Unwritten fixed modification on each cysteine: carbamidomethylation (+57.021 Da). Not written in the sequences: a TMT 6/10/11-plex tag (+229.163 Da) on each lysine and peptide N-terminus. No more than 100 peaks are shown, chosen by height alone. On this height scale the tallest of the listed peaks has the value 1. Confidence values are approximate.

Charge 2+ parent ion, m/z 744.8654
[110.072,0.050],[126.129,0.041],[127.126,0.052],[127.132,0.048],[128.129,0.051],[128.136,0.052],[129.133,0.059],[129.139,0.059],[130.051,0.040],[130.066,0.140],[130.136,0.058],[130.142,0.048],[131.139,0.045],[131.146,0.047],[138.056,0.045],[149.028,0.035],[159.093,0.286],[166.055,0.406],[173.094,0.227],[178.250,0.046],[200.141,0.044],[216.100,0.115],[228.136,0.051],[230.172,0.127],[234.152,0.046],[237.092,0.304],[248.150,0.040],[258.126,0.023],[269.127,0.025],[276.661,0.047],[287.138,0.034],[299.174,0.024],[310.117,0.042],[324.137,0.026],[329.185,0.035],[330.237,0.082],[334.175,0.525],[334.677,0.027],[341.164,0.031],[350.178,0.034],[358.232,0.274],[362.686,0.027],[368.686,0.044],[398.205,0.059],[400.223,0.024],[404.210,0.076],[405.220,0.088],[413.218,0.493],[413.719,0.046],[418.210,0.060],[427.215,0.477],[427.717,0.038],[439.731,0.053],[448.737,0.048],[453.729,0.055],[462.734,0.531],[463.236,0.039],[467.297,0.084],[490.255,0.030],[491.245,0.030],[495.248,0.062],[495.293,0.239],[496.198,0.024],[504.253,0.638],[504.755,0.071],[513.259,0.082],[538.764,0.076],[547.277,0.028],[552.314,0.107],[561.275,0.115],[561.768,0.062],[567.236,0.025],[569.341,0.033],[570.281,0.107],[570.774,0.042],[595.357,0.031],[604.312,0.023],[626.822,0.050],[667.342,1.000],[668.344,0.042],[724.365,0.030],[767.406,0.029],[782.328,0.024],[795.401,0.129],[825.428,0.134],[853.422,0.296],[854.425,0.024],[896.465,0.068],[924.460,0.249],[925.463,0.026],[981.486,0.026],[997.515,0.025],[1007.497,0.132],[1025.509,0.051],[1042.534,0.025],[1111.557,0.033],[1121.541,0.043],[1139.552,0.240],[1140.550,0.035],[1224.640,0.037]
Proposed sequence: QHGDWATNLAM(ox)
Confidence in the match: high, 99%
PTMs: oxidation on M11 | Calculated monoisotopic mass: 1487.7030 Da | Precursor mass error: +8.9 ppm | Explained intensity: 75% | Bonds covered: 10 of 10 | Species: Desulfitobacterium hafniense | Stretches of unproven order: none
Identified fragments:
m/z 110.072: immonium H
m/z 126.129: reporter
m/z 127.126: reporter
m/z 127.132: reporter
m/z 128.129: reporter
m/z 128.136: reporter
m/z 129.133: reporter
m/z 129.139: reporter
m/z 130.136: reporter
m/z 130.142: reporter
m/z 131.139: reporter
m/z 131.146: reporter
m/z 159.093: immonium W
m/z 166.055: y_1
m/z 173.094: y_2-CH4SO
m/z 200.141: internal-NL-CO
m/z 216.100: internal-TN
m/z 228.136: internal-NL
m/z 230.172: tag ion
m/z 237.092: y_2
m/z 258.126: internal-WA
m/z 269.127: internal-ATN-H2O
m/z 287.138: internal-ATN
m/z 299.174: internal-NLA
m/z 310.117: internal-HGD
m/z 329.185: internal-TNL
m/z 330.237: a_1
m/z 350.178: y_3
m/z 358.232: b_1
m/z 400.223: y_4-CH4SO
m/z 418.210: b_5-H2O^2
m/z 427.215: b_5^2
m/z 427.717: b_5^2 isotope
m/z 453.729: b_6-H2O^2
m/z 462.734: b_6^2
m/z 463.236: b_6^2 isotope
m/z 467.297: a_2
m/z 495.293: b_2
m/z 496.198: internal-HGDW
m/z 504.253: b_7-H2O^2
m/z 504.755: b_7-H2O^2 isotope
m/z 513.259: b_7^2
m/z 552.314: b_3
m/z 561.275: b_8-H2O^2
m/z 561.768: b_8-NH3^2
m/z 570.281: b_8^2
m/z 626.822: b_9^2
m/z 667.342: b_4
m/z 668.344: b_4 isotope
m/z 825.428: a_5
m/z 853.422: b_5
m/z 854.425: b_5 isotope
m/z 896.465: a_6
m/z 924.460: b_6
m/z 925.463: b_6 isotope
m/z 997.515: a_7
m/z 1007.497: b_7-H2O
m/z 1025.509: b_7
m/z 1111.557: a_8
m/z 1121.541: b_8-H2O
m/z 1139.552: b_8
m/z 1140.550: b_8 isotope

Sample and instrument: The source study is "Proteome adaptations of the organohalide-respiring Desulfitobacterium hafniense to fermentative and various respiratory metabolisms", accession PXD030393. Taxon: Desulfitobacterium hafniense DCB-2. Digestion protease: trypsin. Instrument used: Orbitrap Fusion Lumos. Fragmentation used: HCD.